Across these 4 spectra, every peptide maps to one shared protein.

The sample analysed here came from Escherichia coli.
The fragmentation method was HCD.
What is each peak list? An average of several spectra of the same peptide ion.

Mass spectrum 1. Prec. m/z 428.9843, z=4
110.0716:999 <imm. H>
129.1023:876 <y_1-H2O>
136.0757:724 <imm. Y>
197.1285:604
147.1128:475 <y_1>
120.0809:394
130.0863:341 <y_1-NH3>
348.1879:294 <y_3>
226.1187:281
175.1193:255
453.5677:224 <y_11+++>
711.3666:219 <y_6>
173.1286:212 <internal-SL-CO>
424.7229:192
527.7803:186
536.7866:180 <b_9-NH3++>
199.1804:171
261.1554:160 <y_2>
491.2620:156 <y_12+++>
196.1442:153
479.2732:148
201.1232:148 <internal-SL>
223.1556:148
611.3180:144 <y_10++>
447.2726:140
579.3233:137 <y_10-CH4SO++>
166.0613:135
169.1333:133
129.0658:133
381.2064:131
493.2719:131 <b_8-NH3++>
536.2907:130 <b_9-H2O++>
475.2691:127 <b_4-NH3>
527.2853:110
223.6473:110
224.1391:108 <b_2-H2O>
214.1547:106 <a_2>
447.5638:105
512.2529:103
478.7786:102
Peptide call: QLLHLM[Oxidation]IHSLYSNK
Reliability: near certain, 99%

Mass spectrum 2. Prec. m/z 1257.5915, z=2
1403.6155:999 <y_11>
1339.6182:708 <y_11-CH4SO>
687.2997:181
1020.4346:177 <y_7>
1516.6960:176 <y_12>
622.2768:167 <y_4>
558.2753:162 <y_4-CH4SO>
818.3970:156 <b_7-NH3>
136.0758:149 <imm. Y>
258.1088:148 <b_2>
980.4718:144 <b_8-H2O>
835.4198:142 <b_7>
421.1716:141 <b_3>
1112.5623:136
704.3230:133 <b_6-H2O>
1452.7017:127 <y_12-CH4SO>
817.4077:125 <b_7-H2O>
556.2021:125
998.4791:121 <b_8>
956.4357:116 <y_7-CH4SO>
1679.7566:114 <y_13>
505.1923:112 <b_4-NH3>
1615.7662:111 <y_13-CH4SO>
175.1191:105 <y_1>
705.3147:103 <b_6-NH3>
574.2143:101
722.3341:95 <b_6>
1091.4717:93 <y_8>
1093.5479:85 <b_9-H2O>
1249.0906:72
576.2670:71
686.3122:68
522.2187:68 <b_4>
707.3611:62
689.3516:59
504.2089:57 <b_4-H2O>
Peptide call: QEYTSLLYIPSQAPWDM[Oxidation]WNR
Reliability: near certain, 98%

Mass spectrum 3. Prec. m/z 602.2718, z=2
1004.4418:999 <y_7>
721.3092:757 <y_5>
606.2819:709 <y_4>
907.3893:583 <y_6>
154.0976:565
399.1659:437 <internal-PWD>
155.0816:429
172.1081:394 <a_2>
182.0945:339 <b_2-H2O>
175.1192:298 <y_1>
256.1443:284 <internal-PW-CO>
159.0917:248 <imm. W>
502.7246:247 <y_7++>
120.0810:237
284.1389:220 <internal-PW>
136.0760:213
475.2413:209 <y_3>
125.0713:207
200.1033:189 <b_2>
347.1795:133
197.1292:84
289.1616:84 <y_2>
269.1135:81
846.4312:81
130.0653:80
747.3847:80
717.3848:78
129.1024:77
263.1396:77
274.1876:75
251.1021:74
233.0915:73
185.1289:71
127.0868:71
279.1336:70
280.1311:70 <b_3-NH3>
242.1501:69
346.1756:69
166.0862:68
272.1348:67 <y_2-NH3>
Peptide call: QAPWDMWNR
Reliability: near certain, 99%

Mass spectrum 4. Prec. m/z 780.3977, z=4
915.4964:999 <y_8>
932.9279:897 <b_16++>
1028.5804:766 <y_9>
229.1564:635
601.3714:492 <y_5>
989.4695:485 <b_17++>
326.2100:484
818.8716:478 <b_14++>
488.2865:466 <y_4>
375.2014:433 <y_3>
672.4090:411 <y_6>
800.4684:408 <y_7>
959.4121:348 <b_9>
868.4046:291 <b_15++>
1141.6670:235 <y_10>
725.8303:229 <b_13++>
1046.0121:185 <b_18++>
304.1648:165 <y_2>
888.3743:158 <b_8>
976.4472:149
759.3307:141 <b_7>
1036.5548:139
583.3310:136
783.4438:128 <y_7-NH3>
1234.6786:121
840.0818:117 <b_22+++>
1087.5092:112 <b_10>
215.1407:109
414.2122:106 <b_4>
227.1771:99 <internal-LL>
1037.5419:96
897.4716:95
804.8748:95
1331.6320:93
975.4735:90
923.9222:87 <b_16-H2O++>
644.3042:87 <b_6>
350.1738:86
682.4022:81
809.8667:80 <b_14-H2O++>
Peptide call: RAADTEDEAKFSEWVELLLDQALLAER
Reliability: near certain, 99%

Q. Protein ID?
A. Chaperone protein HtpG (htpG, P0A6Z3).

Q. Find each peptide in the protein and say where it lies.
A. QLLHLMIHSLYSNK (15-28), QEYTSLLYIPSQAPWDMWNR (272-291), QAPWDMWNR (283-291), RAADTEDEAKFSEWVELLLDQALLAER (579-605).

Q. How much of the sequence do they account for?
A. In residues: 61 of 624, or 10%.